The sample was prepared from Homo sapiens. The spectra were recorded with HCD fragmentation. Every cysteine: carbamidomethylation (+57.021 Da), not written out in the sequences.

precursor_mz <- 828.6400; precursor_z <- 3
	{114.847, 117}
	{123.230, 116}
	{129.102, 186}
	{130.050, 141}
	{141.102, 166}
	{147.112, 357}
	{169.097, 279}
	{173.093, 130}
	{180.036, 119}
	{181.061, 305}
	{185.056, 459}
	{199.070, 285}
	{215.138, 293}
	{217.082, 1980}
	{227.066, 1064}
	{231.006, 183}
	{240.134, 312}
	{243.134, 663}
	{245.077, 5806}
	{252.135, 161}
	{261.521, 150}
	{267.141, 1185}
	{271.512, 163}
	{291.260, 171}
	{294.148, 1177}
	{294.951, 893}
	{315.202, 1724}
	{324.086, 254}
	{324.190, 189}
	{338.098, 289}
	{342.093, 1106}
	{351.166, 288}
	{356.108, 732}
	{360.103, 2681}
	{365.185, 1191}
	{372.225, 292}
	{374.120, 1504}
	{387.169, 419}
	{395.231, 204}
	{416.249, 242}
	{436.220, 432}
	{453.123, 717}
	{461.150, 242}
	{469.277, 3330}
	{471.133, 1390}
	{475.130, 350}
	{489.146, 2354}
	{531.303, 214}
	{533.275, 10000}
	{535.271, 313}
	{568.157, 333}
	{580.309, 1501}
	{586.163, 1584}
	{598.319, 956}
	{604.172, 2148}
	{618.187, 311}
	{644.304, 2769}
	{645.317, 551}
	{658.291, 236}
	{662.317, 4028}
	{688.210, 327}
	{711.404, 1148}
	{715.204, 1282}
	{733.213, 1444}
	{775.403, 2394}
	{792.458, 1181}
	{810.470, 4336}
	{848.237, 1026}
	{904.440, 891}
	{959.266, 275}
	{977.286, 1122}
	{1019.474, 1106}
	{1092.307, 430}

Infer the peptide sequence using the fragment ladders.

With m/z 828.6400 and charge 3+, the precursor has a neutral mass of 2482.898 Da.

From a start of water plus a proton (19.018), the y ions read from the C-terminal end:
y1 147.112: +128.094 = K
y2 294.148: +147.036 = M(+15.99)
y3 365.185: +71.037 = A
y4 436.220: +71.035 = A
y5 533.275: +97.055 = P
y6 662.317: +129.042 = E
y7 775.403: +113.086 = L/I
y8 904.440: +129.037 = E
y9 1019.474: +115.034 = D
From the last y ion up to MH+: 1464.43 = an open gap

Series: b; read from: N-terminus; start: a proton (1.007):
b2 245.077: +244.070 = a gap consistent with D + E, or M(+15.99) + P
b3 374.120: +129.043 = E
b4 489.146: +115.026 = D
b5 604.172: +115.026 = D
b6 733.213: +129.041 = E
b7 848.237: +115.024 = D
b8 977.286: +129.049 = E
b9 1092.307: +115.021 = D

Given the precursor mass, the b ion at 1092.307 and the y ion at 1019.474 break bonds that are 373.13 apart: an open gap

Result: {244.070}EDDEDED{373.13}DELEPAAM[Oxidation]K, incomplete where a mass is shown. L stands for leucine or isoleucine, which have the same mass.

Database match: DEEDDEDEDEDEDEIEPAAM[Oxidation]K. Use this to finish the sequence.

244.070 = DE (calculated 244.070)
373.13 = EDE (calculated 373.112)
The whole peptide comes to 2482.881 Da, against 2482.898 measured.

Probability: 0.90
Annotation: y5+ at 533.275, b2+ at 245.077, y6+ at 662.317, y5-CH4SO+ at 469.277, y6-H2O+ at 644.304, EDD internal at 360.103, y7+ at 775.403, b4+ at 489.146, b5+ at 604.172, a2+ at 217.082, b5-H2O+ at 586.163, b3+ at 374.120, b6+ at 733.213, b4-H2O+ at 471.133, b6-H2O+ at 715.204, y3+ at 365.185, y5++ at 267.141, y2+ at 294.148, y7-CH4SO+ at 711.404, b8+ at 977.286, EDD-H2O internal at 342.093, y9+ at 1019.474, b2-H2O+ at 227.066, b7+ at 848.237, y6-CH4SO+ at 598.319, y8+ at 904.440, b3-H2O+ at 356.108, EI internal at 243.134, y4+ at 436.220, b9+ at 1092.307, PAAM[Oxidation] internal at 387.169, y1+ at 147.112, DDED internal at 475.130, PAA internal at 240.134, EI-CO internal at 215.138, y4-CH4SO+ at 372.225, PA internal at 169.097, b8-H2O+ at 959.266, a4+ at 461.150, y1-H2O+ at 129.102, PA-CO internal at 141.102